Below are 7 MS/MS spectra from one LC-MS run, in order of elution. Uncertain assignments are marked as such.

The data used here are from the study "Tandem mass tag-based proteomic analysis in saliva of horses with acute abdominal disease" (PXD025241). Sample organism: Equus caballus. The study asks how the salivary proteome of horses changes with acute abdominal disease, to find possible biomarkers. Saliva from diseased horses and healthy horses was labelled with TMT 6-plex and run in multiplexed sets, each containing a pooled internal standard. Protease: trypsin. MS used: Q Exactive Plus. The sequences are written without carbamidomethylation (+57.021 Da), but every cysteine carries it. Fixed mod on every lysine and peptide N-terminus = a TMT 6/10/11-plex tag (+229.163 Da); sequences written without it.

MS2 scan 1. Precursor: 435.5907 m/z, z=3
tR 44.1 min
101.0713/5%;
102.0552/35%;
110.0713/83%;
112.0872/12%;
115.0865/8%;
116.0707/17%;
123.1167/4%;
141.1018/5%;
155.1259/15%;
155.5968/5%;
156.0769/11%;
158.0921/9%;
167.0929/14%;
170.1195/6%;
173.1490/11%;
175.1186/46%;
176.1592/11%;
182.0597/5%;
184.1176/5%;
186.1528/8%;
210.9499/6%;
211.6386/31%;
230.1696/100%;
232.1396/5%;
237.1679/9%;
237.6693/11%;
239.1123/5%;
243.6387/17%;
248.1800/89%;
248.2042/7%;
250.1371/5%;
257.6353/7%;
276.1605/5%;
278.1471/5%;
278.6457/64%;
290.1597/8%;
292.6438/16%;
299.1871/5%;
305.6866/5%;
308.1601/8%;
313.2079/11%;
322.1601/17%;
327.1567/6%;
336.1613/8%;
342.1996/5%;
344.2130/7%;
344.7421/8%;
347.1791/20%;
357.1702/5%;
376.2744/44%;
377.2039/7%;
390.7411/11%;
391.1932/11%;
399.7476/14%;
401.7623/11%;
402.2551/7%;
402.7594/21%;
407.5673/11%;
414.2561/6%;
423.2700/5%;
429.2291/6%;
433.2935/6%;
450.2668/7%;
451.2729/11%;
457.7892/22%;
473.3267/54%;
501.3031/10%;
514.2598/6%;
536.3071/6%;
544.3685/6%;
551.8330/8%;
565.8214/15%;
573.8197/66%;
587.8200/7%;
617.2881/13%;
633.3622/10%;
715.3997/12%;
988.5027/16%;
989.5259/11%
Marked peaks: none made
Likeliest peptide: no confident match

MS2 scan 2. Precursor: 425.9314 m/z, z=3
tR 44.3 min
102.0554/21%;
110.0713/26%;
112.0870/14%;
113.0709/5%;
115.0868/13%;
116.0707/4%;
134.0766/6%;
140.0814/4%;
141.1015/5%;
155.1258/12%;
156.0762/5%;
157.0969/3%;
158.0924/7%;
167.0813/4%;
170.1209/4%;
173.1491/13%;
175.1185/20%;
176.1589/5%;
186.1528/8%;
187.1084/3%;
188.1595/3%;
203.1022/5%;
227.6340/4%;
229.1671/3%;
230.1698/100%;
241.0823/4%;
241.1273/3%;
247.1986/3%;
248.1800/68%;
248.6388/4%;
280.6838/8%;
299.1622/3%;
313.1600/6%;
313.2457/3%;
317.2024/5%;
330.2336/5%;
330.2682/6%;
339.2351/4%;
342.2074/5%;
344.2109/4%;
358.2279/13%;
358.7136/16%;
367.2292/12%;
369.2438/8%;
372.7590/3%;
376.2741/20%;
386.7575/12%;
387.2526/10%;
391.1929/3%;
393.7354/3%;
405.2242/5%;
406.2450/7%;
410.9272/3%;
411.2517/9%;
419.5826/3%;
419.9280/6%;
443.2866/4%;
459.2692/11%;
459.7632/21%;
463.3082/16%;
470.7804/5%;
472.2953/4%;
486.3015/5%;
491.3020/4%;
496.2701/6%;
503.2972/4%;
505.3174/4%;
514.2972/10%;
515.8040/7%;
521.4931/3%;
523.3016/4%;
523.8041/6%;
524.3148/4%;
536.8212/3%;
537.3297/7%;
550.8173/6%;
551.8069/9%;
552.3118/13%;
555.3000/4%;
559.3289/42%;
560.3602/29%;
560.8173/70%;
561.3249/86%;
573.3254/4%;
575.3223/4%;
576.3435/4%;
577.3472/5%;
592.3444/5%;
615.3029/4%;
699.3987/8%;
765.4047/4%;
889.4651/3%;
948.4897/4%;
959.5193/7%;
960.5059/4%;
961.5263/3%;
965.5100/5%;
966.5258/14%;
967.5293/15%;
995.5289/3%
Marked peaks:
  230.1698 whole tag
  560.3602 y3+
  376.2741 y1+
  463.3082 y2+
  358.7136 b4++
  112.0870 R-NH3 immonium
  358.2279 b1+
  459.2692 b2+
  280.6838 y3++
  699.3987 b4-NH3+
  419.9280 prec-H2O+++
  330.2336 a1+
Likeliest peptide: QTTRPSK [weak]

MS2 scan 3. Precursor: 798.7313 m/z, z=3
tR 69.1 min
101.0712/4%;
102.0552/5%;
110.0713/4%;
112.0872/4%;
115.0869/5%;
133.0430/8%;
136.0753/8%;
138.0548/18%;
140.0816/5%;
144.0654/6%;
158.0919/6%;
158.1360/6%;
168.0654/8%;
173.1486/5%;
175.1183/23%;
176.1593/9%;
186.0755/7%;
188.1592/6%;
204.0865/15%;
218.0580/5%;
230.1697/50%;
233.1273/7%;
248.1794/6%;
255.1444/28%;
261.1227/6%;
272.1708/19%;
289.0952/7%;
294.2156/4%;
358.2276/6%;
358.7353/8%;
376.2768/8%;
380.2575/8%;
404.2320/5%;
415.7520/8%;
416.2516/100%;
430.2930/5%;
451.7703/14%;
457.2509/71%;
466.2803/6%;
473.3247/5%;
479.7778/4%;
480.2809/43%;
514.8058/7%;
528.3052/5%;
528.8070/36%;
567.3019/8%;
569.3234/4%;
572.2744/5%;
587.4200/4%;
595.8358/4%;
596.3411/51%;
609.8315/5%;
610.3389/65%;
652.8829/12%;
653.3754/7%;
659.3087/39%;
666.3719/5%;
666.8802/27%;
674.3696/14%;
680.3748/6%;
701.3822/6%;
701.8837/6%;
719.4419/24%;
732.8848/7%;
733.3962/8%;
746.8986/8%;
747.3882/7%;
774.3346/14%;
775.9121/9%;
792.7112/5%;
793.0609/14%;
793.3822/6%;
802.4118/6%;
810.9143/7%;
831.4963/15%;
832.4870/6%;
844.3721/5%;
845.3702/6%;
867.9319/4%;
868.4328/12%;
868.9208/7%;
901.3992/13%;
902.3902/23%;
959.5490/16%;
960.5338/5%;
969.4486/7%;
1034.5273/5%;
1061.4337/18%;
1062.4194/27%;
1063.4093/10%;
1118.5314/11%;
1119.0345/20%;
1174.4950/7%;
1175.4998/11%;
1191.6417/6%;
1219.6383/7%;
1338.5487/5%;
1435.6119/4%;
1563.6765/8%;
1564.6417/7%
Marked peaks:
  416.2516 b3++
  457.2509 y4+
  610.3389 b7++
  230.1697 whole tag
  480.2809 b5++
  659.3087 y6+
  528.8070 b6++
  255.1444 y2-NH3+
  666.8802 b8++
  1062.4194 y10+
  175.1183 y1+
  902.3902 y9+
  272.1708 y2+
  959.5490 b5+
  831.4963 b3+
  451.7703 b4++
  774.3346 y7+
  793.0609 prec-NH3+++
  868.4328 b12++
  1175.4998 y11+
  136.0753 Y immonium
  358.7353 b2++
  746.8986 b9++
  133.0430 C(cam) immonium
  1563.6765 y15+
  233.1273 int PY-CO
  289.0952 int CGA
  810.9143 b11++
  969.4486 b14++
  158.0919 y1-NH3+
  261.1227 int PY
  802.4118 b11-NH3++
  845.3702 y8+
  792.7112 prec-H2O+++
  572.2744 y5+
  218.0580 int CG
  1338.5487 y12+
  102.0552 E immonium
  112.0872 R-NH3 immonium
  101.0712 Q immonium
  587.4200 b1+
  294.2156 b1++
  1435.6119 y13+
Likeliest peptide: KEDAGPYLCGAN[Deamidated]SDGQPR [very strong]
Chemical formula: C95[13C]8H162N26[15N]2O35S | Source protein: Polymeric immunoglobulin receptor (PIGR, A0A9L0T780)

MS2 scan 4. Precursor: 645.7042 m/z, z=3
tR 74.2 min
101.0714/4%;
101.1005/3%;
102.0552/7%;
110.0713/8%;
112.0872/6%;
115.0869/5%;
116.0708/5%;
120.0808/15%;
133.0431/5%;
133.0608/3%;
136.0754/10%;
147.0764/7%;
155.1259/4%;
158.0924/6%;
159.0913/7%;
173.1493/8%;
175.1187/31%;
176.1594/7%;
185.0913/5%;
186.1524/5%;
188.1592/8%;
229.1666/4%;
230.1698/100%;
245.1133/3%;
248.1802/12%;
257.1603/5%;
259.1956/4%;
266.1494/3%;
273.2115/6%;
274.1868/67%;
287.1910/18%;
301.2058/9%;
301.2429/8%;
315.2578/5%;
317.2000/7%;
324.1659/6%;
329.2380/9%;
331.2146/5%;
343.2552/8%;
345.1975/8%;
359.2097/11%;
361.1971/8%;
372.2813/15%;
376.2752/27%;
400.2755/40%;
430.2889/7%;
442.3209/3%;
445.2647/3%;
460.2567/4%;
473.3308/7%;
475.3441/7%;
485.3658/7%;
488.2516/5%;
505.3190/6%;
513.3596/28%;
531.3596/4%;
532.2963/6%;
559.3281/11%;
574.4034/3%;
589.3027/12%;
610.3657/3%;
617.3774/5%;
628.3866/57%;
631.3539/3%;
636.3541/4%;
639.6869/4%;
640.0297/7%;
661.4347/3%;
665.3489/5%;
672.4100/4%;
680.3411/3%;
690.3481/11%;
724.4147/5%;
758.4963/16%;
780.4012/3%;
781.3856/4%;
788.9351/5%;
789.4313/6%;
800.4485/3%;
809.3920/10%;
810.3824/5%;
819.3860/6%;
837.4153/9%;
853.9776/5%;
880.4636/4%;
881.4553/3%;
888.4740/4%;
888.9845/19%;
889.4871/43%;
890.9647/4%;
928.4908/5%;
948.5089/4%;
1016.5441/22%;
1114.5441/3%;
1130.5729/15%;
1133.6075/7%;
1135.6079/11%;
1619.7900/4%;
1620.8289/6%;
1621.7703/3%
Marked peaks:
  230.1698 whole tag
  376.2752 y1+
  758.4963 y5+
  120.0808 F immonium
  589.3027 b3+
  690.3481 b4+
  359.2097 b1+
  837.4153 b5+
  475.3441 y2+
  640.0297 prec-NH3+++
  102.0552 E immonium
  789.4313 y12++ isotope
  112.0872 R-NH3 immonium
  331.2146 a1+
  788.9351 y12++
  724.4147 y11++
  488.2516 b2+
  460.2567 a2+
  639.6869 prec-H2O+++
  661.4347 y4+
  780.4012 b12++
  574.4034 y3+
Likeliest peptide: EETTFPSRPSVVK [strong]
Chemical formula: C81[13C]8H145N19[15N]2O26 | Source protein: Polymeric immunoglobulin receptor (PIGR, A0A9L0T780)

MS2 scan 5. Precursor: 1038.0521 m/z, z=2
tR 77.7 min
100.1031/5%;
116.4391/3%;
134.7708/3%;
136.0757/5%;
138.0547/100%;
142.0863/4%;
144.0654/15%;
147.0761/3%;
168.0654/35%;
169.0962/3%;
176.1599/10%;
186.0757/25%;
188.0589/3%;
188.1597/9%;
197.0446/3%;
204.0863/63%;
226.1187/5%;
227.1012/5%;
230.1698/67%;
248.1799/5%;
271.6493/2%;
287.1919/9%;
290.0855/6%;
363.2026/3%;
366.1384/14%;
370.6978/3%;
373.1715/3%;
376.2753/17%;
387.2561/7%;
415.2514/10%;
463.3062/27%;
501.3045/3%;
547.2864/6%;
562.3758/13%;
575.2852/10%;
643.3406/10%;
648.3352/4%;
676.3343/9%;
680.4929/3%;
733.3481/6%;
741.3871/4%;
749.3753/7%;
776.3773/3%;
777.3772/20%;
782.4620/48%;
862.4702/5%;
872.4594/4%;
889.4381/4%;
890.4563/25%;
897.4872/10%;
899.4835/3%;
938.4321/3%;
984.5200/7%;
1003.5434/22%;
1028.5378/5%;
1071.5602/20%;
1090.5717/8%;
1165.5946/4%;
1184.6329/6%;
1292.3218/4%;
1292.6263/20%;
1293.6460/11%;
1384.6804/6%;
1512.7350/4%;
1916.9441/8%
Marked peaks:
  230.1698 whole tag
  782.4620 y5+
  463.3062 y2+
  890.4563 b6+
  1003.5434 b7+
  1071.5602 y8+
  1292.6263 b10+
  777.3772 b5+
  376.2753 y1+
  562.3758 y3+
  575.2852 b3+
  897.4872 y6+
  415.2514 b2+
  676.3343 b4+
  287.1919 b1+
  1090.5717 b8+
  387.2561 a2+
  984.5200 y7+
  1184.6329 y9+
  547.2864 a3+
  862.4702 a6+
  136.0757 Y immonium
  1028.5378 prec-H2O++
  1512.7350 b12+
  648.3352 a4+
  872.4594 b6-H2O+
Likeliest peptide: GQCTTLISSN[Deamidated]GYVSK at M+1 [strong]
Chemical formula: C83[13C]8H150N20[15N]2O30S | Source protein: Polymeric immunoglobulin receptor (PIGR, A0A9L0T780)

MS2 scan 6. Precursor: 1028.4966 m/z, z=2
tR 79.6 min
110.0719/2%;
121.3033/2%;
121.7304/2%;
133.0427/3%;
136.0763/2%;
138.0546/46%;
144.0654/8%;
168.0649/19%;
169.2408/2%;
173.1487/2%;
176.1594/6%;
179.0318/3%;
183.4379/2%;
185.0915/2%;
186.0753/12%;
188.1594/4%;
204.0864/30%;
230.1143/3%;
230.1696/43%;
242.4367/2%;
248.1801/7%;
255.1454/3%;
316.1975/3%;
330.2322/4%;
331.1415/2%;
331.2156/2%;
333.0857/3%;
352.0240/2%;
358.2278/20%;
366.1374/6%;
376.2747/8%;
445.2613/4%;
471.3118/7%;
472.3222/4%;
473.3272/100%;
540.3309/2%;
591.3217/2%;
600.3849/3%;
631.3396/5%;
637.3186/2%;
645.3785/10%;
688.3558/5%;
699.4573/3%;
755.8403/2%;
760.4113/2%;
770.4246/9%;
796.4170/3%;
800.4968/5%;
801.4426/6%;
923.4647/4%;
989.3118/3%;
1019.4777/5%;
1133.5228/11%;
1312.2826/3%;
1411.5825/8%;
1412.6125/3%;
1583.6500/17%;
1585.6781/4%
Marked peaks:
  473.3272 y2+
  230.1696 whole tag
  358.2278 b1+
  1583.6500 b12+
  1133.5228 b8+
  645.3785 y4+
  376.2747 y1+
  471.3118 b2+
  801.4426 b5+
  631.3396 b3+
  688.3558 b4+
  1019.4777 prec-H2O++
  330.2322 a1+
  1585.6781 y12+
  923.4647 y6+
  133.0427 C(cam) immonium
  333.0857 int CGD
  331.1415 int LCG
  136.0763 Y immonium
  760.4113 y5+
Likeliest peptide: QLCGLCGDYN[Deamidated]GDPK [very strong]
Chemical formula: C81[13C]8H140N20[15N]2O29S2 | Source protein: Fc gamma binding protein (FCGBP, A0A3Q2I7S8)

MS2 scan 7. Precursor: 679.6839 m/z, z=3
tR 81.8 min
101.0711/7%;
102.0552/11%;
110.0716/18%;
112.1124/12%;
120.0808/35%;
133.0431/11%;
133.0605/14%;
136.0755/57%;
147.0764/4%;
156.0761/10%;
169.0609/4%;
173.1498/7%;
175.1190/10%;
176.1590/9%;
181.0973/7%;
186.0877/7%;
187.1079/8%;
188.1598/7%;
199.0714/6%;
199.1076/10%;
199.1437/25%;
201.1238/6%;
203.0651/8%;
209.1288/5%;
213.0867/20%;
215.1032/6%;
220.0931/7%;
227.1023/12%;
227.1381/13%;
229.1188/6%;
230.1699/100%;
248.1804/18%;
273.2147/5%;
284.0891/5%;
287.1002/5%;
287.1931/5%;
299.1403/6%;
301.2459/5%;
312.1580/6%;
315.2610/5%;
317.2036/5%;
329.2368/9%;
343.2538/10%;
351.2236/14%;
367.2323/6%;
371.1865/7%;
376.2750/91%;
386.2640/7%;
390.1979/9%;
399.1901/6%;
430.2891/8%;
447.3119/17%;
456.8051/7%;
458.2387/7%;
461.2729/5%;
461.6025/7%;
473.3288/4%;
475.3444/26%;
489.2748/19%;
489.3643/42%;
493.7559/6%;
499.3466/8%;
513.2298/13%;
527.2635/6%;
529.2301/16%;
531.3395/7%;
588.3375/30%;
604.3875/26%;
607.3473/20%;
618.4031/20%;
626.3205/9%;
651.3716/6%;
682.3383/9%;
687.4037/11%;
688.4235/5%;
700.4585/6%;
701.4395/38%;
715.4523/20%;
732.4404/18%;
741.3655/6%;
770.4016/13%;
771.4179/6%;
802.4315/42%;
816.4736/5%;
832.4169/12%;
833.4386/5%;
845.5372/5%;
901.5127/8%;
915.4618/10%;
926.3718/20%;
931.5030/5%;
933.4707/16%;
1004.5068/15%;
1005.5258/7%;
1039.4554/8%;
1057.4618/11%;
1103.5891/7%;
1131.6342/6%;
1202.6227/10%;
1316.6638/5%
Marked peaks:
  230.1699 whole tag
  376.2750 y1+
  489.3643 y2+
  120.0808 F immonium
  618.4031 y3+
  110.0716 H immonium
  529.2301 b8++
  1057.4618 b8+
  133.0431 C(cam) immonium
  102.0552 E immonium
  626.3205 b3+
  1039.4554 b8-H2O+
  371.1865 b4++
  700.4585 y4-NH3+
  741.3655 b4+
  527.2635 b2+
  367.2323 b1+
Likeliest peptide: HCVDSGGDFNVEIK at M+2 [very strong]
Chemical formula: C82[13C]8H141N21[15N]2O28S | Source protein: VWFD domain-containing protein (F6WJD5)